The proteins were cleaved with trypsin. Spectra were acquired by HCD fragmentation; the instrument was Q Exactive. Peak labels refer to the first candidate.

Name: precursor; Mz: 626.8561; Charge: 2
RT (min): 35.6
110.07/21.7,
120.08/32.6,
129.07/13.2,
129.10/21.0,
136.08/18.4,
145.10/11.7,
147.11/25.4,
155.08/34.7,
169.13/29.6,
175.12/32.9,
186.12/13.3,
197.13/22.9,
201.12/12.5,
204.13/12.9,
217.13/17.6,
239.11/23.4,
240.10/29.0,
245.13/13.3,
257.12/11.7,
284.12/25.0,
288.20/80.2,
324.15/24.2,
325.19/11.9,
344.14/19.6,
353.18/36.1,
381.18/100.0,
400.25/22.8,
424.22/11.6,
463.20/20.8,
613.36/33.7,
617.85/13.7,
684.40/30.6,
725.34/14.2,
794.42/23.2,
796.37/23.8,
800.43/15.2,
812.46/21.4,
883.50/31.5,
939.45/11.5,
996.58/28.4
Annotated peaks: 175.12 is y1, 288.20 is y2, 613.36 is y5, 684.40 is y6, 812.46 is y7, 883.50 is y8, 996.58 is y9, 257.12 is b2, 239.11 is b2-H2O, 240.10 is b2-NH3, 353.18 is b3-NH3, 424.22 is b4-NH3, 617.85 is prec-H2O 2+
Rank 1: QQLAQAPLDLR [confident]
Calculated mass: 1251.6935 Da
Precursor mass error: +3.3 ppm
Bonds covered: 7 of 10
Observed mass: 1251.698 Da